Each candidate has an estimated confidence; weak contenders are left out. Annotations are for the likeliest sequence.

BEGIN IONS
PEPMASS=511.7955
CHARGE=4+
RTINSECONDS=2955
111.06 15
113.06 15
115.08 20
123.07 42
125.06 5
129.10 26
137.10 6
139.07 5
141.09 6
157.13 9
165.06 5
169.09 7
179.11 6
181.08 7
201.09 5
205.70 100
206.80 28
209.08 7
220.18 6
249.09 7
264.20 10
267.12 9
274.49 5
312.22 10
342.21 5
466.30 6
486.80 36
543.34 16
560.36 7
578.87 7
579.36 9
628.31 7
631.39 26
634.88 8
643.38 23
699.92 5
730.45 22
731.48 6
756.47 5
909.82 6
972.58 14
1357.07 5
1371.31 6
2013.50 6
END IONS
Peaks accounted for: 486.80 -> y10++ | 631.39 -> y6 | 643.38 -> y13++ | 730.45 -> y7 | 543.34 -> y11++ | 972.58 -> y10 | 579.36 -> y12++ isotope | 634.88 -> y13-NH3++ | 560.36 -> y5 | 249.09 -> b2 | 578.87 -> y12++ | 628.31 -> b6-H2O | 699.92 -> y14++ | 342.21 -> GGKV internal | 756.47 -> y15++
Proposed sequence: M(ox)TVGQLIEAIGGKVASLKGR 0.99
Molecular formula: C88H158N26O27S
Calculated monoisotopic mass: 2043.1510 Da
Mass error: +0.9 ppm
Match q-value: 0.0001

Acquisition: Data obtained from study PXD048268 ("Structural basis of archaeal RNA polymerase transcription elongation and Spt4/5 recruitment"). Source species: Pyrococcus furiosus. His-tag pulldown on MagneHis beads from lysed cells, acetone precipitation, SDS-PAGE with 23 gel slices, in-gel trypsin digestion, C18 nanoLC, Q Exactive HF DDA Top30; Mascot-merged results per lane. The sample: material: His-tag affinity eluate from cell lysate; genotype: His-tagged rpoD (RNA polymerase subunit D); treatment: pulldown bait: His-tagged RNA polymerase; time: 12 hours growth; medium: half-strength SME with yeast extract, peptone, pyruvate; setting: 95 °C, anaerobic. The peptides result from digestion with trypsin. Instrument | Q Exactive HF.